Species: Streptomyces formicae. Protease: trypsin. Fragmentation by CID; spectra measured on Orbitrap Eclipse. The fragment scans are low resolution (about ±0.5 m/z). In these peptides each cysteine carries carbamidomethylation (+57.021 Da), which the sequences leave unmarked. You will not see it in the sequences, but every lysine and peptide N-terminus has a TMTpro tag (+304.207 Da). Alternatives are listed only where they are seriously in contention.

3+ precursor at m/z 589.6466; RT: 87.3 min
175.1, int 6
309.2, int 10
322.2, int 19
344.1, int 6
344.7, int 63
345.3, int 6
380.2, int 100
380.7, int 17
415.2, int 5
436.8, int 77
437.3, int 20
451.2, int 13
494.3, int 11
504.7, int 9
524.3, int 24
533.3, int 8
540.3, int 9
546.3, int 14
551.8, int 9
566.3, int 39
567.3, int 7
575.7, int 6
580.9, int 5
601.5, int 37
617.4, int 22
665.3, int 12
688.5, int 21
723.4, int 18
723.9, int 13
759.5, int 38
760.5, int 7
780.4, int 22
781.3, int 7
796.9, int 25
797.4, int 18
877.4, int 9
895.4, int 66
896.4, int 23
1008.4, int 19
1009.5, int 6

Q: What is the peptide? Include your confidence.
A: AAVAAALDDVDEFR
Match confidence: firm
Lower-ranked matches: nothing close

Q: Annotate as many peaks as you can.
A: y1 = 175.1; y2 = 322.2; y3 = 451.2; y4 = 566.3; y5 = 665.3; y6 = 780.4; y7 = 895.4; y8 = 1008.4; y8^2 = 504.7; y9^2 = 540.3; y10^2 = 575.7; b3 = 546.3; b4 = 617.4; b4^2 = 309.2; b5 = 688.5; b5^2 = 344.7; b6 = 759.5; b6^2 = 380.2; b7^2 = 436.8; b8^2 = 494.3; b9^2 = 551.8; b10^2 = 601.5; b12^2 = 723.4; b13^2 = 796.9; y7-H2O = 877.4; y4 13C = 567.3; b6 13C = 760.5; y6 13C = 781.3; y7 13C = 896.4; y8 13C = 1009.5

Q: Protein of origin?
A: Zinc uptake regulation protein (KY5_2613, A0A291Q7D3), residues 14 to 27.

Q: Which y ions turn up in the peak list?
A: y1, y2, y3, y4, y5, y6, y7, y8, y9 and y10.

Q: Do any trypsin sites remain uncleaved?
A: There are none.

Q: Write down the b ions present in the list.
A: b3, b4, b5, b6, b7, b8, b9, b10, b12 and b13.